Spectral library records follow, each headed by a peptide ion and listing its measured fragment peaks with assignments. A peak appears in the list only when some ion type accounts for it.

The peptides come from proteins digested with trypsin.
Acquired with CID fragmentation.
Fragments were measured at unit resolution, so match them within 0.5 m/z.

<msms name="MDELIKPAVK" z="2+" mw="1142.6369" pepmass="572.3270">
<m_z>247.2 358.2 359.3 376.2 385.0 396.4 414.4 415.3 440.5 449.6 471.4 489.2 490.3 507.1 542.5 543.5 563.2 602.3 637.5 655.5 656.5 768.7 769.7 897.6 979.6 997.5 998.7 1012.7</m_z>
<ab>10 11 4 24 8 11 37 6 69 100 13 27 9 36 62 14 43 21 10 61 16 17 6 9 3 18 11 5</ab>
<label>"b2" "b3-H2O" "b3-H2O iso1" "b3" "y7++" "y4-H2O" "y4" "y4 iso1" "y8-H2O++" "y8++" "b4-H2O" "b4" "b4 iso1" "y9++" "y5" "y5 iso1" "parent-H2O++" "b5" "y6-H2O" "y6" "y6 iso1" "y7" "y7 iso1" "y8" "b9-H2O" "b9" "b9 iso1" "y9"</label>
</msms>
Confidence in the match: 99%

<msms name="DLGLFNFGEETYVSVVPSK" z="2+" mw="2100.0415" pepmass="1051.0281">
<m_z>331.2 430.3 616.4 790.4 807.5 864.3 979.5 993.6 1108.8 1294.7 1295.7 1467.8 1468.8 1485.9 1555.8 1556.8 1654.8 1671.9 1702.9 1704.0 1771.1 1772.0</m_z>
<ab>58 48 54 22 35 30 23 18 54 100 38 20 20 21 52 40 26 20 33 19 90 77</ab>
<label>"y3" "y4" "y6" "b7-NH3" "b7" "b8" "y9" "b9" "y10" "y12" "y12 iso1" "b13-H2O" "b13-H2O iso1" "b13" "y14" "y14 iso1" "b15-NH3" "b15" "y15" "y15 iso1" "b16" "b16 iso1"</label>
</msms>
Confidence in the match: 99%

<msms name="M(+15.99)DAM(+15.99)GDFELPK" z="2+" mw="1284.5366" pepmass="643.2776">
<m_z>226.3 244.3 263.1 334.2 357.3 481.3 482.1 486.3 512.5 538.3 634.6 653.3 800.5 805.5 806.5 929.3 930.3 952.5 953.5 1023.5 1024.6 1042.3 1043.4 1138.5 1139.3</m_z>
<ab>12 41 22 18 22 32 5 18 21 7 100 8 17 50 21 31 10 53 22 37 29 78 36 17 11</ab>
<label>"y2-H2O" "y2" "b2" "b3" "y3" "b4" "b4 iso1" "y4" "y9++" "b5" "parent-H2O++" "b6" "b7" "y7" "y7 iso1" "b8" "b8 iso1" "y8" "y8 iso1" "y9" "y9 iso1" "b9" "b9 iso1" "y10" "y10 iso1"</label>
</msms>
Confidence in the match: 99%

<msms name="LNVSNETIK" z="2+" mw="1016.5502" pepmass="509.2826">
<m_z>211.2 228.2 260.3 327.2 361.3 397.2 398.4 414.3 415.4 452.8 500.1 528.3 604.5 605.4 657.3 691.4 692.5 790.5 791.6 871.5 872.7 887.5 904.5 905.5</m_z>
<ab>9 41 3 27 5 5 2 5 2 3 69 2 21 3 2 96 24 100 34 7 3 3 7 2</ab>
<label>"b2-NH3" "b2" "y2" "b3" "y3" "b4-NH3" "b4-NH3 iso1" "b4" "b4 iso1" "y8++" "parent-H2O++" "b5" "y5" "y5 iso1" "b6" "y6" "y6 iso1" "y7" "y7 iso1" "b8" "b8 iso1" "y8-NH3" "y8" "y8 iso1"</label>
</msms>
Confidence in the match: 99%

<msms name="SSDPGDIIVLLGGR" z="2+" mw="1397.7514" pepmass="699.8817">
<m_z>289.2 290.2 402.3 444.2 515.4 516.4 541.3 542.5 555.5 559.3 560.4 613.1 614.5 615.6 654.5 655.4 672.4 673.5 727.6 728.6 767.5 768.5 785.5 786.5 840.7 841.7 884.6 885.6 955.8 979.7 997.6 998.6 1109.8 1110.8 1111.7 1167.7</m_z>
<ab>18 4 15 2 26 5 4 1 100 7 3 31 33 8 5 2 27 6 43 11 4 2 19 4 14 7 17 7 3 4 13 6 20 24 5 2</ab>
<label>"y3" "b3" "y4" "b5" "y5" "y5 iso1" "b6-H2O" "b6-H2O iso1" "y11++" "b6" "b6 iso1" "y12++" "y6" "y6 iso1" "b7-H2O" "b7-H2O iso1" "b7" "b7 iso1" "y7" "y7 iso1" "b8-H2O" "b8-H2O iso1" "b8" "b8 iso1" "y8" "y8 iso1" "b9" "b9 iso1" "y9" "b10-H2O" "b10" "b10 iso1" "y11" "b11" "b11 iso1" "b12"</label>
</msms>
Confidence in the match: 99%